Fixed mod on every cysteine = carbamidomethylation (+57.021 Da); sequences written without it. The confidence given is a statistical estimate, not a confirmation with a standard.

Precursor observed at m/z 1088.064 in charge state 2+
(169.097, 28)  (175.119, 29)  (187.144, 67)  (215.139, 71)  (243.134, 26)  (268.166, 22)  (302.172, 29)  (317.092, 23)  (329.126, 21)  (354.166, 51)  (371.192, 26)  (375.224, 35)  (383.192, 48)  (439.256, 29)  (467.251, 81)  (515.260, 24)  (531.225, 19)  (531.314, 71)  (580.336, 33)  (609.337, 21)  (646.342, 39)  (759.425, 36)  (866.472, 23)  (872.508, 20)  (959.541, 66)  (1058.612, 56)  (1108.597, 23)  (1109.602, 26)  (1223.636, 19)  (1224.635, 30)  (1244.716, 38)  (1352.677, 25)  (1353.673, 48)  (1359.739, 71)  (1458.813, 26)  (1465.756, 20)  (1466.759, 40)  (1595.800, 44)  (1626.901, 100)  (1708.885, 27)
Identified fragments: 375.224: y3 +VEK | 531.314: y5 +GV | 646.342: y6 +D | 759.425: y7 +L | 872.508: y8 +L | 959.541: y9 +S | 1058.612: y10 +V | 1244.716: y12 +SV | 1359.739: y13 +D | 1458.813: y14 +V | 1626.901: y16 +PA | 215.139: b2 +TL | 302.172: b3 +S | 371.192: b4-H2O | 531.225: b5-H2O | 187.144: a2 | 169.097: internal PA | 268.166: internal PAV | 329.126: internal CPA | 383.192: internal PAVD
Ranking:
  TLSSCPAVDSVVSLLDGVVEK: 0.99
Modifications: only the fixed ones; Elemental formula: C93H159N23O34S; Share of listed intensity explained: 58%; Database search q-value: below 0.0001; Protein match: E3 ubiquitin-protein transferase MAEA (Maea, Q4VC33); Location: 57-77; Species: Mus musculus; Neutral mass: 2174.113 Da; Order not fixed by the main ion series: T1-L2, S4-C5, P6-A7, S10-V11, G17-V18, V19-K21

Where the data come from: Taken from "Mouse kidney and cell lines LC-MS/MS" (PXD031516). Biological source: Mus musculus. Conditions of this sample: genotype: wild type. Digestion: trypsin. Method used for fragmentation: HCD.